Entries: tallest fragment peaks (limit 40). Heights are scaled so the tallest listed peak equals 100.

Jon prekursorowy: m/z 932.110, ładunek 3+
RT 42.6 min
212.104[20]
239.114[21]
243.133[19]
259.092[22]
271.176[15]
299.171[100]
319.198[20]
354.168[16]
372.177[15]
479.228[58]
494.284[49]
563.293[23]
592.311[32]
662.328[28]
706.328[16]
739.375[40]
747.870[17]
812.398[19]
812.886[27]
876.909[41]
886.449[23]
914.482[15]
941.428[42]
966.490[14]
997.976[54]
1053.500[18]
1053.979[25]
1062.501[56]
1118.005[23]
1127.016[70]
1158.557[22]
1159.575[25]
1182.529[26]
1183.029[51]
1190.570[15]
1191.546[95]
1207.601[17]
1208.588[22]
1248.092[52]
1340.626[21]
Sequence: LGQLEEELEEEQSNSELLNDRYR isolated at M+1 0.90
Mods: none; Monoisotopic mass: 2792.3101 Da; Matched intensity: 67%; Backbone bonds with an ion: 11 of 22; Protein's organism: Homo sapiens; Precursor neutral mass: 2793.308 Da (M+1 peak)
Peak assignments:
299.17 b3
1191.55 y19++
1127.02 y18++
1062.50 y17++
997.98 y16++
1248.09 y20++
1183.03 y19-NH3++
494.28 y3
941.43 y15++
876.91 y14++
1182.53 y19-H2O++
1053.98 y17-NH3++
1118.01 y18-H2O++
259.09 internal-EE
1340.63 y22++
812.40 y13++
243.13 internal-LE
1053.50 y17-H2O++
747.87 y12++
706.33 y5-NH3
354.17 internal-LEE-H2O
372.18 internal-LEE
271.18 a3

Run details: Organism(s): Homo sapiens. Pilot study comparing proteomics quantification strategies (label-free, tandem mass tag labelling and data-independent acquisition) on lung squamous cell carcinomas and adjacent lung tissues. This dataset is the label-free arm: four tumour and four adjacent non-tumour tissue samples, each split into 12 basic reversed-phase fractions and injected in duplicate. Experimental condition: material: lung tissue; clinical group: adjacent non-tumor lung; method: label-free LC-MS/MS, Q Exactive, basic reversed-phase fractionation; fraction: bRPLC fraction 02. The protease used was trypsin. Fragmentation technique: HCD.